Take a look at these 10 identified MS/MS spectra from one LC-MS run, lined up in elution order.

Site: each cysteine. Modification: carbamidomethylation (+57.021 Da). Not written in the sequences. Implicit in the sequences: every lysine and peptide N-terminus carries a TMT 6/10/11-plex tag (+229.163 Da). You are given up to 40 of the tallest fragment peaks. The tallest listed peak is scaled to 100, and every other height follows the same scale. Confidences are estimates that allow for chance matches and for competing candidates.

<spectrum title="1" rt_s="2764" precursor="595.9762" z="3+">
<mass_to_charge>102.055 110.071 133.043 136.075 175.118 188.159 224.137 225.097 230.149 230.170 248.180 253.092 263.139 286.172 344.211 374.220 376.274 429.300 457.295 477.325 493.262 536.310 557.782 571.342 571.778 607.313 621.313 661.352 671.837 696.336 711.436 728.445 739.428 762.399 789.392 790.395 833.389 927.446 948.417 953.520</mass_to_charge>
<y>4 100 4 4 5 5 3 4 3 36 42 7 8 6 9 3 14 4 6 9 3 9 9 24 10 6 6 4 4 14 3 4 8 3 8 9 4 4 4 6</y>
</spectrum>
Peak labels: 110.071 = immonium H, 230.170 = cleaved tag, 571.342 = b3, 376.274 = y1, 696.336 = y3, 536.310 = y2, 344.211 = b1, 739.428 = b5, 253.092 = DH internal, 457.295 = b2, 953.520 = b7, 833.389 = y4, 429.300 = a2, 948.417 = y5, 133.043 = immonium C(cam), 225.097 = DH-CO internal, 711.436 = a5
Sequence: NINPAVDHCCK (prob. 99%)
Monoisotopic mass: 1784.9068 Da

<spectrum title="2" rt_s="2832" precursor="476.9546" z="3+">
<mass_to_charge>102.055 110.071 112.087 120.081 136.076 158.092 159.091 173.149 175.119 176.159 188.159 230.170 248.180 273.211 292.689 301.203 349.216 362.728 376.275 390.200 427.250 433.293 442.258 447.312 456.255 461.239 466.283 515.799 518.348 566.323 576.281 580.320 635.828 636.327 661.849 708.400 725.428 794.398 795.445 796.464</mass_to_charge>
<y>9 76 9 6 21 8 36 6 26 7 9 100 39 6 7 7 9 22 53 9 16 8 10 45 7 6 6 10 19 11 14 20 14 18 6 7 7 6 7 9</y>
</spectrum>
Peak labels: 230.170 = cleaved tag, 376.275 = y1, 447.312 = y2, 159.091 = immonium W, 518.348 = y3, 112.087 = immonium R-NH3, 456.255 = b7++, 725.428 = b6, 708.400 = b6-NH3
Sequence: RGPGGAWAAK (prob. 90%)
Monoisotopic mass: 1427.8403 Da

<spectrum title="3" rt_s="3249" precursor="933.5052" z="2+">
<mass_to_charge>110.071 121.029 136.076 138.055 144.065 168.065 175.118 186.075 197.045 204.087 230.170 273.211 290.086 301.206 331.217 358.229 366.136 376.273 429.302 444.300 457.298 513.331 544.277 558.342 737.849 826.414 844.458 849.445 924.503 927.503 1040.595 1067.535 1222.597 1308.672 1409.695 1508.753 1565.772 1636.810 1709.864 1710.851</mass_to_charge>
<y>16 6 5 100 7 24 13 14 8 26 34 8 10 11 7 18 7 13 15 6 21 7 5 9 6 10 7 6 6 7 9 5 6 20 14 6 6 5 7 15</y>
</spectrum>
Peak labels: 230.170 = cleaved tag, 457.298 = b3, 1308.672 = y15, 358.229 = b2, 429.302 = a3, 1409.695 = y16, 175.118 = y1, 301.206 = b1, 826.414 = y9, 1040.595 = b10, 558.342 = b4, 273.211 = a1, 927.503 = b9, 1508.753 = y17, 924.503 = p-H2O++, 1565.772 = y18, 544.277 = y6
Sequence: AGVTGPSGAIGPQGPSGAR (prob. 90%)
Monoisotopic mass: 1864.9958 Da

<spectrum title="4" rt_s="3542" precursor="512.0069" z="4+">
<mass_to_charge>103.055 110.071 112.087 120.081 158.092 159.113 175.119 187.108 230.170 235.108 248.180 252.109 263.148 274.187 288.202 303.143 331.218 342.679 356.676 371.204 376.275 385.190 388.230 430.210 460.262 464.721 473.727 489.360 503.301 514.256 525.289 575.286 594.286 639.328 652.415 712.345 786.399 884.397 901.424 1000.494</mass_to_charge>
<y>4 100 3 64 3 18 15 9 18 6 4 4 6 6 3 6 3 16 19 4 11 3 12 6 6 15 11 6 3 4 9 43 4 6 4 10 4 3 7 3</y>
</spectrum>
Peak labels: 110.071 = immonium H, 120.081 = immonium F, 575.286 = b3, 356.676 = b4++, 230.170 = cleaved tag, 159.113 = SV-CO internal, 175.119 = y1, 464.721 = b6-H2O++, 388.230 = y3, 473.727 = b6++, 712.345 = b4, 187.108 = SV internal, 525.289 = y4, 901.424 = y7, 263.148 = y4++, 274.187 = y2, 639.328 = y5, 430.210 = b5++, 235.108 = FS internal, 460.262 = b2, 786.399 = y6, 252.109 = NH internal, 514.256 = b7-H2O++, 371.204 = y3-NH3, 884.397 = y7-NH3, 1000.494 = y8, 112.087 = immonium R-NH3, 158.092 = y1-NH3, 331.218 = b1, 385.190 = y6-NH3++
Sequence: TEDHFSVVDFNHNVR (prob. 99%)
Monoisotopic mass: 2043.9965 Da

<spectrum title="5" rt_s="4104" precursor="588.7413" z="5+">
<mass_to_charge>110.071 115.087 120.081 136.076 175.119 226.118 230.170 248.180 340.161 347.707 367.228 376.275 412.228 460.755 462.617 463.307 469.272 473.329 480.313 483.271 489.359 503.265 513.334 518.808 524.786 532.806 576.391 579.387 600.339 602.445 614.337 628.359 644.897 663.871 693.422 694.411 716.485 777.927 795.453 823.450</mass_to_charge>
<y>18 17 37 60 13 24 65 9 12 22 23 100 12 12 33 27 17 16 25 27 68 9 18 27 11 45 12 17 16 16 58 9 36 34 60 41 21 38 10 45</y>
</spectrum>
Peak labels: 376.275 = y1, 230.170 = cleaved tag, 693.422 = y8++, 136.076 = immonium Y, 614.337 = b9++, 532.806 = b8++, 777.927 = b12++, 644.897 = y7++, 663.871 = b10++, 462.617 = y8+++, 483.271 = b7++, 463.307 = y2, 226.118 = PQ internal, 576.391 = y3
Sequence: GPAREPQVYVLDPPKEELSK (prob. 90%)
Monoisotopic mass: 2938.6736 Da
Likely also present: HLVDEPQNLIK, charge 3, m/z 588.69; its peaks: 480.313 = b2, 489.359 = y2, 602.445 = y3, 694.411 = b4, 716.485 = y4, 823.450 = b5

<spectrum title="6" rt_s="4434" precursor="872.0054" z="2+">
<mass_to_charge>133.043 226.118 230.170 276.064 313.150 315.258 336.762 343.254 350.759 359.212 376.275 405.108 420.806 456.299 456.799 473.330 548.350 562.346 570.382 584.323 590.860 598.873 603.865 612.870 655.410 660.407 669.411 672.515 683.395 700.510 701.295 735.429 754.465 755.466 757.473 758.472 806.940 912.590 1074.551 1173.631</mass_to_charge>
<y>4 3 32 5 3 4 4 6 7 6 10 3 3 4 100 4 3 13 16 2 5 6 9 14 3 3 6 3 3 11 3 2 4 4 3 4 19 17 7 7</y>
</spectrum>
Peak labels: 230.170 = cleaved tag, 570.382 = y3, 376.275 = y1, 1173.631 = b8, 359.212 = b1, 473.330 = y2, 456.299 = y2-NH3, 683.395 = b4, 584.323 = b3
Sequence: EPQVYVLDPPK (prob. 90%)
Monoisotopic mass: 1742.0020 Da

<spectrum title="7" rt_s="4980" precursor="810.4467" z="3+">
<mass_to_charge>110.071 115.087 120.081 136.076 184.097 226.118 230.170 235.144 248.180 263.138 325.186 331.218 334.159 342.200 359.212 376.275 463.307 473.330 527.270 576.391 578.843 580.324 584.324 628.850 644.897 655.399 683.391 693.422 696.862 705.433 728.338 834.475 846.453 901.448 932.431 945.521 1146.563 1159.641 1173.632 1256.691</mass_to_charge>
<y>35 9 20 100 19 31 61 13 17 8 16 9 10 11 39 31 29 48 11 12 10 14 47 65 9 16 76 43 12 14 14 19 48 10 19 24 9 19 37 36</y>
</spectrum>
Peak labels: 136.076 = immonium Y, 230.170 = cleaved tag, 473.330 = y2, 110.071 = immonium H, 376.275 = y1, 932.431 = b6, 1146.563 = b8
Sequence: CINAEDITHNGIIYIPK (prob. 90%)
Monoisotopic mass: 2428.3190 Da

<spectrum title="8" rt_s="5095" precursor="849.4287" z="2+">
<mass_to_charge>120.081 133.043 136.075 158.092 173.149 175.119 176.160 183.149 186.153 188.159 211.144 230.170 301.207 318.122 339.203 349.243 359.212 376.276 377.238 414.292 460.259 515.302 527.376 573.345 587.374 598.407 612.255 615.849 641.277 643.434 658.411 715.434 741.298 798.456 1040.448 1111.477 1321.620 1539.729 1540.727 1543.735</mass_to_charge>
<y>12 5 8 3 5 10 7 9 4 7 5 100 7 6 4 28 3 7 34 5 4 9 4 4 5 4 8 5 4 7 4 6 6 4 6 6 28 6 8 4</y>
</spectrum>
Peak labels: 230.170 = cleaved tag, 377.238 = b1, 1321.620 = y11, 349.243 = a1, 120.081 = immonium F, 175.119 = y1, 183.149 = PL-CO internal, 136.075 = immonium Y, 612.255 = y4, 715.434 = b5, 318.122 = y2-NH3, 1040.448 = y8, 1111.477 = y9, 741.298 = y5, 133.043 = immonium C(cam), 211.144 = PL internal, 587.374 = b3, 658.411 = b4, 339.203 = PLAG internal, 158.092 = y1-NH3
Sequence: FPLAGLEENYCR (prob. 99%)
Monoisotopic mass: 1696.8446 Da

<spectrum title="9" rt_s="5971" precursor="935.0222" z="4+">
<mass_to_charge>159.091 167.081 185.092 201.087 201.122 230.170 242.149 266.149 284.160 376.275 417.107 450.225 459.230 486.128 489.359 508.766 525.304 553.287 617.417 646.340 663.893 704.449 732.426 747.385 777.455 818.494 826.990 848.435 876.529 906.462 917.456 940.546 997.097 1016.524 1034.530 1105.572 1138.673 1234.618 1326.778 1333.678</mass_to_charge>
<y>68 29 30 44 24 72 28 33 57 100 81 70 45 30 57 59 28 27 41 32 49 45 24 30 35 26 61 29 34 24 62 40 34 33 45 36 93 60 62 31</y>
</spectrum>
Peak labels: 376.275 = y1, 1138.673 = y18++, 230.170 = cleaved tag, 159.091 = immonium W, 1326.778 = y9, 917.456 = b6-H2O, 826.990 = y12++, 1234.618 = b9, 284.160 = PSV internal, 663.893 = y9++, 1034.530 = b7, 201.087 = AE internal, 940.546 = y14++, 1105.572 = b8, 777.455 = y11++, 997.097 = y15++, 876.529 = y13++, 1016.524 = b7-H2O, 266.149 = PSV-H2O internal, 646.340 = b3, 1333.678 = b10, 185.092 = PS internal, 747.385 = b4, 848.435 = b5, 167.081 = PS-H2O internal, 242.149 = LQ internal, 525.304 = PSVLQ internal, 732.426 = y4
Sequence: ETWTTSVAEVQPSVLQVVNLPLVERPVCK (prob. 99%)
Monoisotopic mass: 3736.0639 Da

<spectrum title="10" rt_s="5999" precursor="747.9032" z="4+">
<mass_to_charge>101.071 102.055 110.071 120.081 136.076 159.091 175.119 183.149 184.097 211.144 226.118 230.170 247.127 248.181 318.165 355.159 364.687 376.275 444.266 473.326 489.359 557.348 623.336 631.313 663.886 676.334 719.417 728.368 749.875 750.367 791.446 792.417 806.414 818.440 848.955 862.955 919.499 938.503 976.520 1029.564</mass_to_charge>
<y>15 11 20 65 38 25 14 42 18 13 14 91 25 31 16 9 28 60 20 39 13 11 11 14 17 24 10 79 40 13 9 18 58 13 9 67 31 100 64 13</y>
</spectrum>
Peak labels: 938.503 = y8, 230.170 = cleaved tag, 728.368 = y6, 862.955 = b13++, 120.081 = immonium F, 976.520 = b15++, 806.414 = b12++, 183.149 = PI-CO internal, 749.875 = b11++, 919.499 = b14++, 364.687 = y6++, 676.334 = b10++, 444.266 = b2, 101.071 = immonium Q, 226.118 = PQ internal, 631.313 = y5, 175.119 = y1, 211.144 = PI internal, 102.055 = immonium E, 355.159 = PQE internal, 791.446 = b5
Sequence: VDFSLSSDRDFILLNVPIPQEQAR (prob. 99%)
Monoisotopic mass: 2987.5919 Da

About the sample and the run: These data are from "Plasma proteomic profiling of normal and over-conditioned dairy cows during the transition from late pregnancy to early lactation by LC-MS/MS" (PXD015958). Origin (species): Bos taurus. The study asks how the plasma proteome of dairy cows changes during the transition from late pregnancy to early lactation, and whether it differs between over-conditioned (high body condition score) and normal cows. Plasma from 5 cows per group at days -49, +7 and +21 relative to calving was measured by TMT 10plex quantitative proteomics, with a pooled internal standard in each plex. Proteins were subjected to digestion with trypsin. The mass spectrometer used for acquisition was Q Exactive Plus.